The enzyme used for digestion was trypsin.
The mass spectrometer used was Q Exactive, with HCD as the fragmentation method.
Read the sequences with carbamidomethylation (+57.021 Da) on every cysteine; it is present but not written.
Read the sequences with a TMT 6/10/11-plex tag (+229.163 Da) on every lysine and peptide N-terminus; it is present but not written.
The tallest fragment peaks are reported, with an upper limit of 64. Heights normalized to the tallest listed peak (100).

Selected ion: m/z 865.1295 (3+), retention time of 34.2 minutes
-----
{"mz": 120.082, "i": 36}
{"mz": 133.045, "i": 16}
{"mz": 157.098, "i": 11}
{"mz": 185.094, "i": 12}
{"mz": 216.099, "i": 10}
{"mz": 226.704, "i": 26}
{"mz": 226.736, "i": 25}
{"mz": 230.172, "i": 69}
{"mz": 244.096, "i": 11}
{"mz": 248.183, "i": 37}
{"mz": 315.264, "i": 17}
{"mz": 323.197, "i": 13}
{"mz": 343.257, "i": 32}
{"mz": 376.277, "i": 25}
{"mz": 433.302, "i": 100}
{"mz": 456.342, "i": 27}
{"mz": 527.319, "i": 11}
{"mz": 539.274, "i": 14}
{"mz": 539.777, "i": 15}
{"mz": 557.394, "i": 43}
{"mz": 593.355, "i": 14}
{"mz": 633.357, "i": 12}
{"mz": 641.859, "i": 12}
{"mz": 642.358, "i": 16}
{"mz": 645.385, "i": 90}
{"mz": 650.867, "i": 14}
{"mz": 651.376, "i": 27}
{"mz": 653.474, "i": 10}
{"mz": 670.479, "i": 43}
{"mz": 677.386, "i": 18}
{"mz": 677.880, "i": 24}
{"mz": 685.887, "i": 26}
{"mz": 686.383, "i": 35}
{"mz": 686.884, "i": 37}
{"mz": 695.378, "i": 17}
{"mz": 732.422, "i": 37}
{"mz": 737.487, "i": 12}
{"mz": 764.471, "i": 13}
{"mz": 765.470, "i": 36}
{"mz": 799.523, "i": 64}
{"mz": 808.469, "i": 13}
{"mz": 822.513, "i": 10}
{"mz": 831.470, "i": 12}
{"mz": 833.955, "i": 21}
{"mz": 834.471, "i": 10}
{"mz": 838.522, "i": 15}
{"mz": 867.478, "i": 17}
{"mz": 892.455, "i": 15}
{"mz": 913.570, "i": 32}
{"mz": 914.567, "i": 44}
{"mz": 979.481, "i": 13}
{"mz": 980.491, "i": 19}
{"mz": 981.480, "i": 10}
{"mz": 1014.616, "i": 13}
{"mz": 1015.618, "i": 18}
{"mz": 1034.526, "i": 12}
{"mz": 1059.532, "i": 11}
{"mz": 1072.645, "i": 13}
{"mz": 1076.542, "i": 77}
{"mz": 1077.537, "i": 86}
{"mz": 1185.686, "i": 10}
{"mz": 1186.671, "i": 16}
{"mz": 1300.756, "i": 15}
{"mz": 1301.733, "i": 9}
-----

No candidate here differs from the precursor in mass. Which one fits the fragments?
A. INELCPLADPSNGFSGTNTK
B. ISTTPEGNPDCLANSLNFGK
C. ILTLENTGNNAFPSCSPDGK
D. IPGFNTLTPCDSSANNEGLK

C, i.e. ILTLENTGNNAFPSCSPDGK. b and y ion matches: 2 for A, 4 for B, 16 for C and 3 for D.

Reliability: very strong
What each peak is: immonium F (120.082) | immonium C(cam) (133.045) | int(PS-28) (157.098) | int(PS) (185.094) | int(NT) (216.099) | intact tag (230.172) | int(EN) (244.096) | a(1) (315.264) | y(4)^2 (323.197) | b(1) (343.257) | y(1) (376.277) | y(2) (433.302) | b(2) (456.342) | b(3) (557.394) | y(4) (645.385) | b(4) (670.479) | y(5) (732.422) | b(5) (799.523) | y(6) (892.455) | b(6) (913.570) | y(7) (979.481) | b(7) (1014.616) | y(8) (1076.542) | y(8) 13C (1077.537) | b(9) (1185.686)